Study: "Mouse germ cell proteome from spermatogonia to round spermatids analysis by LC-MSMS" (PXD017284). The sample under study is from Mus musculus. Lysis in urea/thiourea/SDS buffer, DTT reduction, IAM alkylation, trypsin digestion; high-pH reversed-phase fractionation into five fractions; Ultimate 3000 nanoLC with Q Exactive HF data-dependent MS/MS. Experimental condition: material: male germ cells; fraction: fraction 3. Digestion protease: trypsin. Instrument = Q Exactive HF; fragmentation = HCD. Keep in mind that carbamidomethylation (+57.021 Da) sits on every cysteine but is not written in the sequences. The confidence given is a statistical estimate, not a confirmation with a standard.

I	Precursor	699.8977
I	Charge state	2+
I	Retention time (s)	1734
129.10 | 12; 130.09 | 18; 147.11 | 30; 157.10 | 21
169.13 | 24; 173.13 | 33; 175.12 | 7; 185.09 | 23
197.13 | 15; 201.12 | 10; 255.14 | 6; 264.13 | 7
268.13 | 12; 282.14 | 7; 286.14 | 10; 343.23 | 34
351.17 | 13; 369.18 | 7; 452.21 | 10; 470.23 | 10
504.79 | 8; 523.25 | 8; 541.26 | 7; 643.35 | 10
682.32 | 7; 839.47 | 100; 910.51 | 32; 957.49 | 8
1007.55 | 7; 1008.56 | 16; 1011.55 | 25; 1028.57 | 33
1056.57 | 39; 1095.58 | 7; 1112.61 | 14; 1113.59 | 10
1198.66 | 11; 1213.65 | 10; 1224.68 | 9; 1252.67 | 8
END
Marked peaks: 129.10 is y1-H2O; 130.09 is y1-NH3; 147.11 is y1; 173.13 is a2; 201.12 is b2; 343.23 is y3; 957.49 is b9; 1028.57 is a10; 1056.57 is b10; 1198.66 is y11; 1252.67 is b12
Best match: TVTESRPVSVPVK, 0.90
Chemical formula: C61H107N17O20
Precursor error: -5.0 ppm
Matched intensity: 35%
Bonds covered: 4 of 12
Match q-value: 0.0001
Protein match: Intermembrane lipid transfer protein VPS13B (Vps13b, Q80TY5)
Position in protein: 1024-1036
Measured neutral mass: 1397.781 Da
Order taken from the database: T1-V2, T3-S9, P11-V12
Further peaks fit a co-eluting peptide: SPTTTAPVSAAAAPR, charge 2, m/z 699.37; its peaks: 175.12 is y1; 185.09 is b2; 286.14 is b3; 643.35 is y7; 839.47 is y9; 910.51 is y10; 1011.55 is y11; 1112.61 is y12; 1213.65 is y13